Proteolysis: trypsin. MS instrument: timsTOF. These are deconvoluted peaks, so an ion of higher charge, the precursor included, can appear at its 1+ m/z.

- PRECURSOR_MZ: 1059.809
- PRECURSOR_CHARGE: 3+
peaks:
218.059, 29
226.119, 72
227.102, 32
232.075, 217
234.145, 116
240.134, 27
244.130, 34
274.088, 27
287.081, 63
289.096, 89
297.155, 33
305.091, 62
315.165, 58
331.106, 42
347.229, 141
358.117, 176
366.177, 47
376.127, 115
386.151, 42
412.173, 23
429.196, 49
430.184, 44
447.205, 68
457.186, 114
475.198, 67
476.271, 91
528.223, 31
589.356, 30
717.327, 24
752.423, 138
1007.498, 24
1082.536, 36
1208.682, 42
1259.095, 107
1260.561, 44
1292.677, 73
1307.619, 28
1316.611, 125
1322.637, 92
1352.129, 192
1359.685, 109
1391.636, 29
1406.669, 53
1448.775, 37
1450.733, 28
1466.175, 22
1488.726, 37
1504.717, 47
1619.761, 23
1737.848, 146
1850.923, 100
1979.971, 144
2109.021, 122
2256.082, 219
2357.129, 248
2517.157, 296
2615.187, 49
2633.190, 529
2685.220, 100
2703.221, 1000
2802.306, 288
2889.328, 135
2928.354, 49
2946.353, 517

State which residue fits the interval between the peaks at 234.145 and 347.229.
The spacing comes out at 113.084. That corresponds to leucine or isoleucine (L/I), residue mass 113.084.

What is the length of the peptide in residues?
28 amino acid residues.

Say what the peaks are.
int(C[Carbamidomethyl]G) at 218.059, int(GSV-H2O) at 226.119, b2 at 232.075, y2 at 234.145, int(GSV) at 244.130, int(C[Carbamidomethyl]GS-H2O) at 287.081, b3 at 289.096, int(C[Carbamidomethyl]GS) at 305.091, int(GSVA) at 315.165, y3 at 347.229, b4-H2O at 358.117, b4 at 376.127, a5 at 447.205, b5-H2O at 457.186, b5 at 475.198, y4 at 476.271, b6-H2O at 528.223, y5 at 589.356, y6 at 752.423, y9-H2O at 1007.498, y10 at 1082.536, y21(2+) at 1259.095, y12 at 1292.677, y22(2+) at 1316.611, y23(2+) at 1352.129, y13 at 1448.775, y15 at 1737.848, y16 at 1850.923, y17 at 1979.971, y18 at 2109.021, y19 at 2256.082, y20 at 2357.129, y21 at 2517.157, y22-NH3 at 2615.187, y23-H2O at 2685.220, y23 at 2703.221, y24 at 2802.306, y25 at 2889.328, y26-H2O at 2928.354, y26 at 2946.353

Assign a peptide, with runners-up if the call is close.
AC[Carbamidomethyl]GSVADC[Carbamidomethyl]TFEELC[Carbamidomethyl]ERPLGASDYLELSK (high, 99%)

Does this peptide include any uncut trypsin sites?
The peptide contains none.

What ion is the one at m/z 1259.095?
At m/z 1259.095: y21(2+), corresponding to the last 21 residues (CTFEELCERPLGASDYLELSK), charge 2+.

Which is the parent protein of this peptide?
AFG1-like ATPase (Afg1l, Q3V384), residues 339 to 366.